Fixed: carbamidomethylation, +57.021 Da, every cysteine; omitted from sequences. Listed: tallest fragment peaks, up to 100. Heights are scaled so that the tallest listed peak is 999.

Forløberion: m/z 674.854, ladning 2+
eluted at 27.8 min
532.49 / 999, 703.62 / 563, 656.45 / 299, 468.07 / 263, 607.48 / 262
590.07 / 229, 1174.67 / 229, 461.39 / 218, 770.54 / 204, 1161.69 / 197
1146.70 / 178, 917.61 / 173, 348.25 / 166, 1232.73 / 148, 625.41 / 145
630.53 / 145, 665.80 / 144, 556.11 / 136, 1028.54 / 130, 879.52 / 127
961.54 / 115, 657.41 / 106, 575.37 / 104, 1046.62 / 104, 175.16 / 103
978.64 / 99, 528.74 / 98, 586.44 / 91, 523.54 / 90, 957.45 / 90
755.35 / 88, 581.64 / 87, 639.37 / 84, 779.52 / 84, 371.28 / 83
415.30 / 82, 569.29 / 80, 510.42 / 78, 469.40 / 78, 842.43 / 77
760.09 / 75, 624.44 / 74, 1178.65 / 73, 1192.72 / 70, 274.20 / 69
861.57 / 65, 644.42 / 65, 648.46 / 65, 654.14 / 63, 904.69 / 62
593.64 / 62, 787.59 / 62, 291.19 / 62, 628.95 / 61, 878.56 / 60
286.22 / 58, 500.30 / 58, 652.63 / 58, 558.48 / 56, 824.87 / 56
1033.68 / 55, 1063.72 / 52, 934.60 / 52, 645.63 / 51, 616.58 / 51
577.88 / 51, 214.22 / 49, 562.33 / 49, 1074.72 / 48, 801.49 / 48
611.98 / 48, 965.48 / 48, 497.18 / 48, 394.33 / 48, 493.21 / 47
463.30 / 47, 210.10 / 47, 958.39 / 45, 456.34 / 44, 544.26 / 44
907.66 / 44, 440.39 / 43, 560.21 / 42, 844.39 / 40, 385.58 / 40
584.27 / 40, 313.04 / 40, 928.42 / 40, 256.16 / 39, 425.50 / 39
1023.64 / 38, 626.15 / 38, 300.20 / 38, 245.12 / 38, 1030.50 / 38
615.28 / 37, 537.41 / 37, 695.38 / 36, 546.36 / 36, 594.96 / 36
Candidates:
1. VADEFYPRPVR: 99%
Formula: C62H93N17O17; Stretches of unproven order: P7-R8
Marked peaks: {"y1+": 175.16, "y2-H2O+": 256.16, "y2+": 274.20, "b3+": 286.22, "y3+": 371.28, "b4+": 415.30, "y7++": 468.07, "y8++": 532.49, "b5-H2O+": 544.26, "b5+": 562.33, "y9++": 590.07, "y5+": 624.44, "y10++": 625.41, "prec-H2O++": 665.80, "y6+": 787.59, "y7+": 934.60, "b8-NH3+": 961.54, "b8+": 978.64, "y8-NH3+": 1046.62, "y8+": 1063.72, "b10+": 1174.67, "y9+": 1178.65}

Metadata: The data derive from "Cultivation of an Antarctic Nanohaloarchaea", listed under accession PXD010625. Proteins were cut into peptides with trypsin. The instrument was Orbitrap Fusion Lumos. Expect fragment mass errors of up to 0.5 m/z.